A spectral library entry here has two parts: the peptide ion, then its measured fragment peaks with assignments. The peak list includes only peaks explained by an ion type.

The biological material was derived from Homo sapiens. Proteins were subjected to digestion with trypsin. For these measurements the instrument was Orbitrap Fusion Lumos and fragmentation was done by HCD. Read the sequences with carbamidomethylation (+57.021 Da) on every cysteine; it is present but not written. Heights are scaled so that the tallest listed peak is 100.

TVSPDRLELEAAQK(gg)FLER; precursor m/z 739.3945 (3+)
173.128/55 a2
175.119/9 y1
201.123/24 b2
288.156/10 b3
564.316/13 y4
806.452/19 y5
898.465/8 b8
934.512/20 y6
965.014/35 y15²⁺
1005.544/13 y7
1008.528/100 y16²⁺
1076.582/15 y8
1140.591/9 b10
1141.592/9 b10 isotope
1282.672/13 b12
Certainty: 99%